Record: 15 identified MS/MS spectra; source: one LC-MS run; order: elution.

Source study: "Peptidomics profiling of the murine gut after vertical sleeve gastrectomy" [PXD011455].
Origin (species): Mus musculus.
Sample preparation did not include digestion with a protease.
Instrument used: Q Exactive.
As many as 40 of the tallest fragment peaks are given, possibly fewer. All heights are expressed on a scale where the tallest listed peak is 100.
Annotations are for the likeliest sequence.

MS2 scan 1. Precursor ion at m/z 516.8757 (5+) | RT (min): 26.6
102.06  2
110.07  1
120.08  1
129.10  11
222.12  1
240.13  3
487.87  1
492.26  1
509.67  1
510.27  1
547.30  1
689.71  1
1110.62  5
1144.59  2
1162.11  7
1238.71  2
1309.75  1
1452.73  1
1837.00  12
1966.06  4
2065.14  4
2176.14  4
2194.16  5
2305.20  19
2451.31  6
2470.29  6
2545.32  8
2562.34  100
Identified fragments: 102.06 is a(1), 110.07 is immonium H, 120.08 is immonium F, 240.13 is b(2)-H2O, 547.30 is y(10)-NH3^2+, 1110.62 is y(10), 1162.11 is y(20)^2+, 1238.71 is y(11), 1309.75 is y(12), 1452.73 is b(12)-H2O, 1837.00 is y(16), 1966.06 is y(17), 2065.14 is y(18), 2176.14 is y(19)-H2O, 2194.16 is y(19), 2305.20 is y(20)-H2O, 2451.31 is y(21)
Possible sequences:
  EKEEVEFRSHAKFAGPRPRGPR, probability 90%

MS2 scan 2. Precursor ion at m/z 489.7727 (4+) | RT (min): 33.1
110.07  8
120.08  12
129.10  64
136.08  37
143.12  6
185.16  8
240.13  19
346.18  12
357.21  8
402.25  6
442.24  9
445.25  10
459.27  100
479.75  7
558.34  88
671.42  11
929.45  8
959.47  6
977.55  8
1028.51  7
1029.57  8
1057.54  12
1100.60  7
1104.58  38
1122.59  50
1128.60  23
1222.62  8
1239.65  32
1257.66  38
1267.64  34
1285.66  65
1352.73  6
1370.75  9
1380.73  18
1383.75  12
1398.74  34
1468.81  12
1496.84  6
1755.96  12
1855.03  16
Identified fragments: 110.07 is immonium H, 136.08 is immonium Y, 240.13 is b(2)-H2O, 357.21 is b(3), 402.25 is y(3), 442.24 is y(4)-NH3, 459.27 is y(4), 558.34 is y(5), 671.42 is y(6), 1104.58 is b(10)-H2O, 1122.59 is b(10), 1257.66 is a(11), 1267.64 is b(11)-H2O, 1285.66 is b(11), 1370.75 is a(12), 1380.73 is b(12)-H2O, 1398.74 is b(12)
Possible sequences:
  EKVLKSHGQDYLVGNRL, probability 90%

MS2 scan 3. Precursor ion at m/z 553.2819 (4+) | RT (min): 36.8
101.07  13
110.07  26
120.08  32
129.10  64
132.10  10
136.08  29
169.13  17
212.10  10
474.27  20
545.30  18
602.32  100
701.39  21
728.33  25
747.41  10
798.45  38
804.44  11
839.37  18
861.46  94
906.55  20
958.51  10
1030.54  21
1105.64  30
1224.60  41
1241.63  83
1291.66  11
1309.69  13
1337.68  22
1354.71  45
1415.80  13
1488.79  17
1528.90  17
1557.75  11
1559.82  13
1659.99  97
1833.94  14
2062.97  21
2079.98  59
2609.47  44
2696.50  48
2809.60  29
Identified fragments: 101.07 is immonium Q, 110.07 is immonium H, 132.10 is y(1), 728.33 is y(6), 839.37 is y(7)-NH3, 1030.54 is b(9), 1224.60 is b(11)-NH3, 1241.63 is b(11), 1337.68 is b(12)-NH3, 1354.71 is b(12), 1833.94 is b(16)
Possible sequences:
  KAKMDAKQEPNLQVDHMNL, probability 90%

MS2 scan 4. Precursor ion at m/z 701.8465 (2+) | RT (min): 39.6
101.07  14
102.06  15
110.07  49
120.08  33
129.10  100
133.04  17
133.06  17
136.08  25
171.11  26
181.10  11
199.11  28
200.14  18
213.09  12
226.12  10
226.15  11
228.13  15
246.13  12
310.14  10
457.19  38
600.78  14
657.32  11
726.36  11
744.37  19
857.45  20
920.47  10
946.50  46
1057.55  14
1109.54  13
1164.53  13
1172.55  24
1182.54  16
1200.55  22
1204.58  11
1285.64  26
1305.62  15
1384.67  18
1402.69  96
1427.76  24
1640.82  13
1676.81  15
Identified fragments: 102.06 is immonium E, 133.04 is immonium C(cam), 171.11 is a(2), 181.10 is b(2)-H2O, 199.11 is b(2), 310.14 is b(3)-H2O, 457.19 is b(4), 600.78 is b(11)^2+, 657.32 is b(12)^2+, 946.50 is y(9), 1172.55 is a(11), 1182.54 is b(11)-H2O, 1200.55 is b(11), 1204.58 is y(11)
Possible sequences:
  PTEEPKLGSTC(cam)LA, probability 90%

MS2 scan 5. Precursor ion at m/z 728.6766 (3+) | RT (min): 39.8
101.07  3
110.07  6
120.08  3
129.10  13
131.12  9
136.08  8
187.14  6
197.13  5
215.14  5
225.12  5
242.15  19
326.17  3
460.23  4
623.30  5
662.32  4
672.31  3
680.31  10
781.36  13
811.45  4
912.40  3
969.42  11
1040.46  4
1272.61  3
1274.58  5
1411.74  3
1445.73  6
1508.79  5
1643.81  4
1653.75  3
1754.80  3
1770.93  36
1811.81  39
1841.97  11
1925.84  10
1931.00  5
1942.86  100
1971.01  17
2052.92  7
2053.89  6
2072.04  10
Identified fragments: 101.07 is immonium Q, 136.08 is immonium Y, 225.12 is b(2)-NH3, 242.15 is b(2), 460.23 is y(4), 623.30 is y(5), 680.31 is y(6), 781.36 is y(7), 912.40 is y(8), 969.42 is y(9), 1040.46 is y(10), 1272.61 is b(13), 1653.75 is y(16), 1754.80 is y(17), 1811.81 is y(18), 1925.84 is y(19)-NH3, 1942.86 is y(19), 2052.92 is y(20)-H2O, 2053.89 is y(20)-NH3
Possible sequences:
  LQMGTNRGASQAGMTGYGMPR, probability 99%

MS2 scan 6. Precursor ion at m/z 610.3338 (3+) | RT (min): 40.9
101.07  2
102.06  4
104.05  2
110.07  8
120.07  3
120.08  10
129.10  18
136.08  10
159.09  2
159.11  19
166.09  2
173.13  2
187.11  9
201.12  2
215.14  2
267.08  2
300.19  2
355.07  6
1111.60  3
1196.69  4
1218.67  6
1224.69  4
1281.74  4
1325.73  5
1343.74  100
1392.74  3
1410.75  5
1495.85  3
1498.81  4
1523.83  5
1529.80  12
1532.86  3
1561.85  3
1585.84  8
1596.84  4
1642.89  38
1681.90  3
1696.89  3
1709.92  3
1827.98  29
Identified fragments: 102.06 is y(1)-H2O, 120.07 is y(1), 159.11 is a(2), 187.11 is b(2), 215.14 is y(2)-H2O, 300.19 is b(3), 1325.73 is y(13)-H2O, 1343.74 is y(13), 1529.80 is y(15), 1596.84 is b(16), 1642.89 is y(16), 1709.92 is b(17)
Possible sequences:
  SVIADPRGNTLGRGTTIT, probability 90%

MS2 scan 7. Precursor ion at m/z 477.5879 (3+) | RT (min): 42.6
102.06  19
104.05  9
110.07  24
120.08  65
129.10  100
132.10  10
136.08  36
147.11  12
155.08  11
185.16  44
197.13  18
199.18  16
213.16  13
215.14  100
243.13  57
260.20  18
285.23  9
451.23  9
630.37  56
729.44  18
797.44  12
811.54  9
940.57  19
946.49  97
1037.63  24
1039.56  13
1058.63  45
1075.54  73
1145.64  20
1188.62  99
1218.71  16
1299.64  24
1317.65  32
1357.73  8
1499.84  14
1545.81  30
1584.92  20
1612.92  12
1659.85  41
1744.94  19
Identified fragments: 102.06 is immonium E, 104.05 is immonium M, 197.13 is int. VP, 215.14 is a(2), 243.13 is b(2), 630.37 is y(5), 729.44 is y(6), 946.49 is y(8), 1075.54 is y(9), 1188.62 is y(10), 1299.64 is y(11)-H2O, 1317.65 is y(11)
Possible sequences:
  LELEGC(cam)VPRKVM, probability 99%

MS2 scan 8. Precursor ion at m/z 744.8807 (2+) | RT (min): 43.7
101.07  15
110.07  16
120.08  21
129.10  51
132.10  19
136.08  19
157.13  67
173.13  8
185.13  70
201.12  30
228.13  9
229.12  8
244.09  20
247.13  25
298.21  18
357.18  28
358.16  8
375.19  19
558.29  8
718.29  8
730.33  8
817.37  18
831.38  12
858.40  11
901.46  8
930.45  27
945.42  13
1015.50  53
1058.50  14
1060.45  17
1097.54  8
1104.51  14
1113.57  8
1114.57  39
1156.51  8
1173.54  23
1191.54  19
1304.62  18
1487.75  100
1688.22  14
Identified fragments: 132.10 is y(1), 157.13 is a(2), 173.13 is int. LS-CO, 185.13 is b(2), 201.12 is int. LS, 228.13 is int. VQ, 229.12 is y(2)-H2O, 244.09 is int. EN, 247.13 is y(2), 298.21 is b(3), 357.18 is y(3)-H2O, 358.16 is y(3)-NH3, 375.19 is y(3), 901.46 is b(9), 1015.50 is b(10), 1097.54 is b(11)-NH3, 1104.51 is y(10), 1114.57 is b(11), 1173.54 is y(11)-H2O, 1191.54 is y(11), 1304.62 is y(12)
Possible sequences:
  AILSGDKSENVQDL, probability 99%

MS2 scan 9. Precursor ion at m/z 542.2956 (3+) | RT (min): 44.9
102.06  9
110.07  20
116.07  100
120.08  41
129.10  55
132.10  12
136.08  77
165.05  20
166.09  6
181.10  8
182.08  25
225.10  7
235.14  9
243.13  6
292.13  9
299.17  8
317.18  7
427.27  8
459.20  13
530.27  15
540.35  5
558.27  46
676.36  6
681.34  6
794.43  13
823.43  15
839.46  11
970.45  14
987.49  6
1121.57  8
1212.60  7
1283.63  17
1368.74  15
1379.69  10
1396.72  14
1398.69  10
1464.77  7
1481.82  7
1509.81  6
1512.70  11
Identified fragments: 102.06 is immonium E, 110.07 is immonium H, 116.07 is y(1), 136.08 is immonium Y, 225.10 is int. SH, 299.17 is int. NAL, 427.27 is int. KNAL, 459.20 is b(4), 530.27 is a(5), 558.27 is b(5), 970.45 is b(9), 1212.60 is b(11), 1283.63 is b(12), 1379.69 is b(13)-NH3, 1396.72 is b(13), 1481.82 is a(14), 1509.81 is b(14)
Possible sequences:
  YASHVPESVKNALIP, probability 99%

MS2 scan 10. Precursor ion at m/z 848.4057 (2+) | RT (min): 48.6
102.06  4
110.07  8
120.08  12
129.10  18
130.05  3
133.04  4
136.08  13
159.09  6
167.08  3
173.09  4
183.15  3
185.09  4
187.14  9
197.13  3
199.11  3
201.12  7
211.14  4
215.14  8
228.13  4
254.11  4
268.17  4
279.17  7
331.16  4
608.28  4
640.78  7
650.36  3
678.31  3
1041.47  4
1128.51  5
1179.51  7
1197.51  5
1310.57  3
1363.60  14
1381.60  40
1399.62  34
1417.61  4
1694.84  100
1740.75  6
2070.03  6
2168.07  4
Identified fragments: 110.07 is immonium H, 120.08 is immonium F, 133.04 is immonium C(cam), 173.09 is b(2), 268.17 is b(3)-H2O, 279.17 is y(2), 608.28 is b(12)^2+, 650.36 is b(6), 1041.47 is b(10), 1128.51 is b(11), 1197.51 is b(12)-H2O, 1399.62 is b(14)-H2O, 1417.61 is b(14)
Possible sequences:
  ATINIHSGSC(cam)SSTTIF, probability 90%

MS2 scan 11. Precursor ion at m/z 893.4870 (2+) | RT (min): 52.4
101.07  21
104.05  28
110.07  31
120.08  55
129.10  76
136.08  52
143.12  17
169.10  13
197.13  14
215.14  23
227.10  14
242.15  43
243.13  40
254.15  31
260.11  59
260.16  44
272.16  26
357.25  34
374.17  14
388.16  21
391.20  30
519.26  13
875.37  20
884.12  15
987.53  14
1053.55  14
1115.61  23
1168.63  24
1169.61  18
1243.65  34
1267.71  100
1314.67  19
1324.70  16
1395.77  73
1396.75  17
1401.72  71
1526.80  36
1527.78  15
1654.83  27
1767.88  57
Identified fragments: 101.07 is immonium Q, 104.05 is immonium M, 197.13 is b(2)-H2O, 215.14 is b(2), 242.15 is y(2)-H2O, 243.13 is y(2)-NH3, 254.15 is b(3)-H2O, 260.11 is int. MQ, 260.16 is y(2), 272.16 is b(3), 374.17 is y(3)-NH3, 388.16 is int. GAMQ, 391.20 is y(3), 519.26 is y(5), 987.53 is y(9), 1115.61 is y(10), 1168.63 is b(11), 1243.65 is y(11), 1267.71 is b(12), 1395.77 is b(14), 1401.72 is y(13), 1526.80 is b(15)
Possible sequences:
  LTGISAQQNRVVGAMQL, probability 99%

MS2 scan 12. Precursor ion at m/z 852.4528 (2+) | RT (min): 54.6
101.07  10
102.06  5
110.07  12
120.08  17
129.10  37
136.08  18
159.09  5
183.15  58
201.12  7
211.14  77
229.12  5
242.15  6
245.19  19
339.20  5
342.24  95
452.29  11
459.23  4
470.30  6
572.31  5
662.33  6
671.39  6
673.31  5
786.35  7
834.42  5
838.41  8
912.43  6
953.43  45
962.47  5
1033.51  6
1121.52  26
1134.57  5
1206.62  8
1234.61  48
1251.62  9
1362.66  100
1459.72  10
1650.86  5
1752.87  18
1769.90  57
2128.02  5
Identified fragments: 101.07 is immonium Q, 110.07 is immonium H, 183.15 is int. PL-CO, 201.12 is a(2), 211.14 is int. PL, 229.12 is b(2), 242.15 is int. LQ, 245.19 is y(2), 339.20 is int. LQP, 342.24 is y(3), 452.29 is y(4)-H2O, 470.30 is y(4), 838.41 is b(8), 953.43 is b(9), 1121.52 is b(11), 1206.62 is a(12), 1234.61 is b(12), 1362.66 is b(13), 1459.72 is b(14)
Possible sequences:
  IDTATAQHDPALQPLL, probability 90%

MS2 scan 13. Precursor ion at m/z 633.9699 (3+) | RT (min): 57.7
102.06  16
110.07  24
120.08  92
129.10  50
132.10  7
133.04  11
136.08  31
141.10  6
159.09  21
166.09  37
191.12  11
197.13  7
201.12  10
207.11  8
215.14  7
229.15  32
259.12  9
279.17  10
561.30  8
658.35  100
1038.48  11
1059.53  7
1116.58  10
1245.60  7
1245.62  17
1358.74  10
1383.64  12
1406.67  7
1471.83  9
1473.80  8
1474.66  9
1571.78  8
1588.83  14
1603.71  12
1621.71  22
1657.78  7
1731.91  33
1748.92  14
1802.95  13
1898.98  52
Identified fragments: 102.06 is immonium E, 110.07 is immonium H, 120.08 is immonium F, 133.04 is immonium C(cam), 166.09 is y(1), 191.12 is a(2), 279.17 is y(2), 1116.58 is b(10), 1245.62 is b(11), 1474.66 is b(13)-H2O, 1603.71 is b(14)-H2O
Possible sequences:
  AFKFHTVIDGEC(cam)SEIF, probability 90%

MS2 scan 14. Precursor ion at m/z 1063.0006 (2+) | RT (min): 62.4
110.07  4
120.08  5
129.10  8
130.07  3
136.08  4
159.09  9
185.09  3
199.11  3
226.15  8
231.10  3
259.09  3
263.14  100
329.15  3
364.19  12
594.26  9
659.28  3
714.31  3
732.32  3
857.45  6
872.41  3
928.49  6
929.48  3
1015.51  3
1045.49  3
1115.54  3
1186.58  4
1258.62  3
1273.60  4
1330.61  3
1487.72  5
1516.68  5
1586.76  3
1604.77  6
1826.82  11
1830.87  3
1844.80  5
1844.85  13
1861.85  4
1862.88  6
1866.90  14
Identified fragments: 120.08 is immonium F, 159.09 is immonium W, 199.11 is int. TP, 226.15 is int. PK, 231.10 is a(2), 259.09 is b(2), 263.14 is y(2), 364.19 is y(3), 872.41 is b(17)-H2O^2+, 1115.54 is b(10), 1186.58 is b(11), 1273.60 is b(12), 1330.61 is b(13), 1844.85 is b(18)-H2O, 1862.88 is b(18), 1866.90 is y(18)
Possible sequences:
  EEPKLGSTC(cam)LASGWGSTTPF, probability 90%

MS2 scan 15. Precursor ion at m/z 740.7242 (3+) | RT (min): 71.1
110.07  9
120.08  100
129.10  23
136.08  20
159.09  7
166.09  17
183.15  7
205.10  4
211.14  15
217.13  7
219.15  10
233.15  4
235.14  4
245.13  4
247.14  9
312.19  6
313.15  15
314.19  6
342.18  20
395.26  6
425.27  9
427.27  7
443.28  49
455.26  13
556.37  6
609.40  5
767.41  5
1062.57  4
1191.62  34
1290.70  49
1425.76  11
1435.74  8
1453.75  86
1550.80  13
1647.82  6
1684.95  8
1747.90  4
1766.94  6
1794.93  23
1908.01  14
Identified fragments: 110.07 is immonium H, 120.08 is immonium F, 136.08 is immonium Y, 166.09 is y(1), 217.13 is int. PF-CO, 245.13 is int. PF, 313.15 is y(2), 342.18 is int. PPF, 455.26 is int. PPFL, 767.41 is y(6), 1062.57 is b(9), 1191.62 is b(10), 1290.70 is b(11), 1425.76 is a(12), 1435.74 is b(12)-H2O, 1453.75 is b(12), 1550.80 is b(13), 1766.94 is a(15), 1794.93 is b(15), 1908.01 is b(16)
Possible sequences:
  IQRAHQNTLEVYPPFLFF, probability 90%